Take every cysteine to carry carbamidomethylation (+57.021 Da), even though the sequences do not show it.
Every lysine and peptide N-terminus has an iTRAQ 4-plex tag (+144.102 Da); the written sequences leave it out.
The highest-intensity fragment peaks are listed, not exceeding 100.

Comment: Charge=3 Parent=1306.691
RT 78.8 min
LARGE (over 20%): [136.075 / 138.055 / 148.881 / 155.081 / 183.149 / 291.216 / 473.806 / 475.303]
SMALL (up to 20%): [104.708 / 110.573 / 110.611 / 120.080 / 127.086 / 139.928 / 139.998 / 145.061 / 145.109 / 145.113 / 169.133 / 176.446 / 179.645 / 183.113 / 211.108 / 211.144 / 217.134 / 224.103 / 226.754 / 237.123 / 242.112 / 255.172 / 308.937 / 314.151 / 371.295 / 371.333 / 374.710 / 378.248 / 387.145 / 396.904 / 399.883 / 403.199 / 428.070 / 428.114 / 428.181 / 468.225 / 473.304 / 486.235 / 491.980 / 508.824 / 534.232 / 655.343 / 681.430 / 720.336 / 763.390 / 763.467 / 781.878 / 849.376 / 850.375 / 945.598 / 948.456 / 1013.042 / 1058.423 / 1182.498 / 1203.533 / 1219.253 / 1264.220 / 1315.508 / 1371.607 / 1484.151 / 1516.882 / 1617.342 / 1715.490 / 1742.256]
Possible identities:
1. EEGPYEVEVTYDGVPVPGSPFPLEAVAPTKPSK, 90%
Modifications: only the fixed ones | Elemental formula: C172[13C]9H277N38[15N]3O55 | Calculated monoisotopic mass: 3917.0352 Da | Share of listed intensity explained: 32% | From protein: Filamin-A (FLNA, P21333) | Protein positions: 1037-1069 | Protein's organism: Homo sapiens
Assignments: y1 +K (291.22); y2 +S (378.25); y3 +P (475.30); y6 +PTK (945.60); y6++ (473.30); y7++ +A (508.82); y12++ (763.47); b2 +EE (403.20); b5 +GPY (720.34); b6 +E (849.38); b7 +V (948.46); int. PGS-H2O (224.10); int. PGS (242.11); int. PGSPF (486.24); Imm-F (120.08); Imm-Y (136.08); intact tag (145.11)

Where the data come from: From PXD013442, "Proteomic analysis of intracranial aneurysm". Derived from Homo sapiens. Experimental condition: material: brain vessel tissue; groups in itraq mix: control and three intracranial aneurysm subgroups (pooled). The proteins underwent trypsin digestion. Data were collected with HCD fragmentation on LTQ Orbitrap.